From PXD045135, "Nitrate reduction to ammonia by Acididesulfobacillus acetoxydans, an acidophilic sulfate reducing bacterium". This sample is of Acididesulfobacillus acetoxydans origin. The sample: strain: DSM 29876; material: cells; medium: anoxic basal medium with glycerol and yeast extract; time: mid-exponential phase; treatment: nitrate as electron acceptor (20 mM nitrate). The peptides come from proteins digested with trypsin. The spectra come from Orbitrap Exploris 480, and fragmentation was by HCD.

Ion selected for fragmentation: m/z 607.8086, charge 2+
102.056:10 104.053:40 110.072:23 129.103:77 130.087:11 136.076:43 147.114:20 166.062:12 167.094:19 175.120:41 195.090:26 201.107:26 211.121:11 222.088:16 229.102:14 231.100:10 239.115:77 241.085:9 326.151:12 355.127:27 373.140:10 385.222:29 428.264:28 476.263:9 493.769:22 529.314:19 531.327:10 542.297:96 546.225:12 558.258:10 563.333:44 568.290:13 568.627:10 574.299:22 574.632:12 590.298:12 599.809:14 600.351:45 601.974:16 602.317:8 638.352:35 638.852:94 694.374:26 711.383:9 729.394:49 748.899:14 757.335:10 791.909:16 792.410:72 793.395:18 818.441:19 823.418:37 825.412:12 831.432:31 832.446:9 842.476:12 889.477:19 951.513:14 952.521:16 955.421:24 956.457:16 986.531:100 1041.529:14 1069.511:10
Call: EENLEATPVGR, probability 99%
Calculated mass: 1213.5939 Da
Backbone bonds with an ion: 6 of 10
Protein match: AIR synthase related protein, C-terminal domain (DEACI_1918, A0A8S0WNE0)
Protein positions: 626-636
Species: Acididesulfobacillus acetoxydans
Measured neutral mass: 1213.603 Da
Peaks accounted for:
102.056 10 a1
104.053 40 unassigned
110.072 23 unassigned
129.103 77 unassigned
130.087 11 unassigned
136.076 43 unassigned
147.114 20 unassigned
166.062 12 unassigned
167.094 19 unassigned
175.120 41 y1
195.090 26 unassigned
201.107 26 unassigned
211.121 11 unassigned
222.088 16 unassigned
229.102 14 unassigned
231.100 10 a2
239.115 77 unassigned
241.085 9 b2-H2O
326.151 12 unassigned
355.127 27 b3-H2O
373.140 10 b3
385.222 29 unassigned
428.264 28 y4
476.263 9 unassigned
493.769 22 unassigned
529.314 19 y5
531.327 10 unassigned
542.297 96 unassigned
546.225 12 unassigned
558.258 10 unassigned
563.333 44 unassigned
568.290 13 unassigned
568.627 10 unassigned
574.299 22 unassigned
574.632 12 unassigned
590.298 12 unassigned
599.809 14 unassigned
600.351 45 y6
601.974 16 unassigned
602.317 8 unassigned
638.352 35 unassigned
638.852 94 unassigned
694.374 26 unassigned
711.383 9 y7-H2O
729.394 49 y7
748.899 14 unassigned
757.335 10 unassigned
791.909 16 unassigned
792.410 72 unassigned
793.395 18 unassigned
818.441 19 unassigned
823.418 37 unassigned
825.412 12 unassigned
831.432 31 unassigned
832.446 9 unassigned
842.476 12 y8
889.477 19 unassigned
951.513 14 unassigned
952.521 16 unassigned
955.421 24 unassigned
956.457 16 unassigned
986.531 100 unassigned
1041.529 14 unassigned
1069.511 10 unassigned
Apparently also in the isolation window: THSGYPGGLKEMPYKR, charge 3, m/z 607.64; its peaks: b2 239.12, b3 326.15, y4 563.33, y5 694.37, b8 757.34, y6 823.42, y7 951.51